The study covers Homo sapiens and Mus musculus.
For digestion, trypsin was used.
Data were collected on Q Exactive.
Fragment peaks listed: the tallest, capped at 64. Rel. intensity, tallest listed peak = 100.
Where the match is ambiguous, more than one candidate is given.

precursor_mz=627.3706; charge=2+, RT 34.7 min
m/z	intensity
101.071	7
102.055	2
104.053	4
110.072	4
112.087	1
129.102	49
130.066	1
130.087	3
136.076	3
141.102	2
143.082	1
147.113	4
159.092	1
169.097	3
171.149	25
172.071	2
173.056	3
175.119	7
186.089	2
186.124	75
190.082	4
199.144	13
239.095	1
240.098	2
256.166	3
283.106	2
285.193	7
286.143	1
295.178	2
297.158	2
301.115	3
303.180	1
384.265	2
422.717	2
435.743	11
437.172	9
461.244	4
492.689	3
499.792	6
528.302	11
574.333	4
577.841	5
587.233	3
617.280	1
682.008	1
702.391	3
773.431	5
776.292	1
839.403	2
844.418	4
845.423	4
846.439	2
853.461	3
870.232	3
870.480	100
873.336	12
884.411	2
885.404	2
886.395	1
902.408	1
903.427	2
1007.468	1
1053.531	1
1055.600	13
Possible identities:
#1 VVGKPAQLGTQR: 99%
Modifications: none
Molecular formula: C54H96N18O16
Calculated mass: 1252.7252 Da
Share of listed intensity explained: 67%
Backbone bonds with an ion: 10 of 11
Source protein: 182 kDa tankyrase-1-binding protein (TNKS1BP1, Q9C0C2)
Position in protein: 824-835
Species: Homo sapiens
Residues the ladder does not order: G9-T10
Ions assigned:
101.071	7	immonium Q
102.055	2	?
104.053	4	?
110.072	4	?
112.087	1	immonium R-17
129.102	49	?
130.066	1	?
130.087	3	?
136.076	3	?
141.102	2	int. PA-28
143.082	1	?
147.113	4	?
159.092	1	?
169.097	3	int. PA
171.149	25	a2
172.071	2	?
173.056	3	?
175.119	7	y1
186.089	2	?
186.124	75	int. GK
190.082	4	?
199.144	13	b2
239.095	1	?
240.098	2	?
256.166	3	b3
283.106	2	?
285.193	7	int. VGK
286.143	1	?
295.178	2	?
297.158	2	int. PAQ
301.115	3	?
303.180	1	y2
384.265	2	b4
422.717	2	?
435.743	11	y8^2
437.172	9	?
461.244	4	y4
492.689	3	?
499.792	6	y9^2
528.302	11	y10^2
574.333	4	y5
577.841	5	y11^2
587.233	3	?
617.280	1	?
682.008	1	?
702.391	3	y6
773.431	5	y7
776.292	1	?
839.403	2	?
844.418	4	?
845.423	4	?
846.439	2	?
853.461	3	y8-17
870.232	3	?
870.480	100	y8
873.336	12	?
884.411	2	?
885.404	2	?
886.395	1	?
902.408	1	?
903.427	2	?
1007.468	1	?
1053.531	1	?
1055.600	13	y10